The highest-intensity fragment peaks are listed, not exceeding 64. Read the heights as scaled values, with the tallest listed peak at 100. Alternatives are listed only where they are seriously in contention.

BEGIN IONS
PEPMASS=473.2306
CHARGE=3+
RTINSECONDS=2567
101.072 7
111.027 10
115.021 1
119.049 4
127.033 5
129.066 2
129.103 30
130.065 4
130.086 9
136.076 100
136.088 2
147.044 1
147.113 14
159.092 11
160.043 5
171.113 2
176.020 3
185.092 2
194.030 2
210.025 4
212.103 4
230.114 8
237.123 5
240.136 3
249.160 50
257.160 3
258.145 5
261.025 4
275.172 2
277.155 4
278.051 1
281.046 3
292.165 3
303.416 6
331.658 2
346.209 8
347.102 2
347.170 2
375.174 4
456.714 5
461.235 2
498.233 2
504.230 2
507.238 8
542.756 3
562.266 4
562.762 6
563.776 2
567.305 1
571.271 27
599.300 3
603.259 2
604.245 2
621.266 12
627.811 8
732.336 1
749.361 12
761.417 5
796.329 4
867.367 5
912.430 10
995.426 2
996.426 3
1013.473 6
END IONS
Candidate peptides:
  YIGATYKC[Carbamidomethyl]DAQK [99%]
Mods: carbamidomethylation on C8
Elemental formula: C62H96N16O20S
Calculated mass: 1416.6708 Da
Precursor mass error: -0.5 ppm
Matched intensity: 77%
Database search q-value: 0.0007
Measured neutral mass: 1416.670 Da
Residues whose order the peaks leave open: none
Peak identities: [(147.113, "y1 +K"), (275.172, "y2 +Q"), (346.209, "y3 +A"), (461.235, "y4 +D"), (621.266, "y5 +C[Carbamidomethyl]"), (749.361, "y6 +K"), (912.430, "y7 +Y"), (456.714, "y7(2+)"), (1013.473, "y8 +T"), (507.238, "y8(2+)"), (542.756, "y9(2+) +A"), (571.271, "y10(2+) +G"), (627.811, "y11(2+) +I"), (277.155, "b2 +YI"), (129.103, "y1-18"), (130.086, "y1-17"), (257.160, "y2-18"), (258.145, "y2-17"), (603.259, "y5-18"), (604.245, "y5-17"), (732.336, "y6-17"), (498.233, "y8-18(2+)"), (562.266, "y10-18(2+)"), (562.762, "y10-17(2+)"), (249.160, "a2"), (129.066, "int GA"), (171.113, "int IG"), (212.103, "int GAT-18"), (230.114, "int GAT"), (292.165, "int YK"), (347.102, "int C[Carbamidomethyl]DA"), (101.072, "immonium Q"), (136.076, "immonium Y")]

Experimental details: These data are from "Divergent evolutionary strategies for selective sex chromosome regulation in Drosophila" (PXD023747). The sample derives from Drosophila virilis. FLAG pull-down; on-bead trypsin digestion, reduction, alkylation, desalting; Ultimate 3000 nanoLC, 15 cm ReproSil C18-AQ column, 50-min acetonitrile gradient; Q Exactive HF, data-dependent top-10 acquisition, label-free. Recorded for this sample: treatment: FLAG pull-down of MSL2vir-FLAG; extract: anti-FLAG affinity purification, on-bead tryptic digest. Proteins were digested with trypsin. Spectra from Q Exactive HF, fragmentation method HCD.